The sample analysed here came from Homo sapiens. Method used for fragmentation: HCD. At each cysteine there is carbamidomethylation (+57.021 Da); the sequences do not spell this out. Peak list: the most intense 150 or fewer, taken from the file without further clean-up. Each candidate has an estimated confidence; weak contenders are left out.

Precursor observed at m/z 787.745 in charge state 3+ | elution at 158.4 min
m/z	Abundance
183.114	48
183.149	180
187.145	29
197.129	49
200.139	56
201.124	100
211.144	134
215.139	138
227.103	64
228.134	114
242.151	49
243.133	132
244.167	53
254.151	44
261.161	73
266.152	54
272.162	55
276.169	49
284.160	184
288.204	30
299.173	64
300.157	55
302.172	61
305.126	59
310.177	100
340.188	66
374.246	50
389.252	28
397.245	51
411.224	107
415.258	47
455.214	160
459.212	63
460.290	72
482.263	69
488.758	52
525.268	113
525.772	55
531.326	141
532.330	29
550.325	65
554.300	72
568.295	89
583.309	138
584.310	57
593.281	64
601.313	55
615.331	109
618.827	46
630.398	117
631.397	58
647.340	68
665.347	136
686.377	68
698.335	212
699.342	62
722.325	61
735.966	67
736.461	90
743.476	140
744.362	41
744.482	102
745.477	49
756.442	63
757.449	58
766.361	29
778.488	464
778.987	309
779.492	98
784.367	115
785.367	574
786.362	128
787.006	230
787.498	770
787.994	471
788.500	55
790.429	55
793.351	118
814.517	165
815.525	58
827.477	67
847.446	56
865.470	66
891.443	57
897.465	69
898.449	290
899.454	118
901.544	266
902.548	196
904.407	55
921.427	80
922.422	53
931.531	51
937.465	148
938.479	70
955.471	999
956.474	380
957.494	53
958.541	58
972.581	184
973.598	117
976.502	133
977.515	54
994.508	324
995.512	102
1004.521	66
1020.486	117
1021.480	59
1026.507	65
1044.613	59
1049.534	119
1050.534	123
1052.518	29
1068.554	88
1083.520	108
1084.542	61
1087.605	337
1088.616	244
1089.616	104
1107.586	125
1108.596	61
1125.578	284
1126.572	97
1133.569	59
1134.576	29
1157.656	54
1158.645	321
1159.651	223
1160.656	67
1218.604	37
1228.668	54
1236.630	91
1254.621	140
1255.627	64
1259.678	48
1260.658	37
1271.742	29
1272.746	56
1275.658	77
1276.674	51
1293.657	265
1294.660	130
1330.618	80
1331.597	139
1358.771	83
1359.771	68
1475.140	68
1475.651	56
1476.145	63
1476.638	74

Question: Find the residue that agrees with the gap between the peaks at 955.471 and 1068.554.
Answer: Gap: 113.083 | Match: leucine or isoleucine (L/I) | Residue mass: 113.084

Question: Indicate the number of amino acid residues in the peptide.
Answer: 22 residues in total.

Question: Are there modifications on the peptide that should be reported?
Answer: No, none to report.

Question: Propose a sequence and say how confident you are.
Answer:
- PIPELDLSELEGLGLSDTATYK (confident)

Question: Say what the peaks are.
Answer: 183.114 -> int. LS-H2O, 183.149 -> a(2), 201.124 -> int. LS, 211.144 -> b(2), 215.139 -> int. EL-CO, 227.103 -> int. PE, 228.134 -> int. GLG, 243.133 -> int. EL, 300.157 -> int. LEG, 310.177 -> y(2), 340.188 -> int. IPE, 411.224 -> y(3), 455.214 -> int. PELD, 482.263 -> y(4), 550.325 -> b(5), 568.295 -> int. PELDL, 583.309 -> y(5), 584.310 -> y(5) isotope, 647.340 -> b(6)-H2O, 665.347 -> b(6), 698.335 -> y(6), 699.342 -> y(6) isotope, 785.367 -> y(7), 865.470 -> b(8), 898.449 -> y(8), 899.454 -> y(8) isotope, 937.465 -> y(9)-H2O, 955.471 -> y(9), 956.474 -> y(9) isotope, 976.502 -> b(9)-H2O, 994.508 -> b(9), 995.512 -> b(9) isotope, 1068.554 -> y(10), 1107.586 -> b(10), 1108.596 -> b(10) isotope, 1125.578 -> y(11), 1126.572 -> y(11) isotope, 1236.630 -> b(11), 1254.621 -> y(12), 1255.627 -> y(12) isotope, 1275.658 -> b(12)-H2O, 1293.657 -> b(12), 1294.660 -> b(12) isotope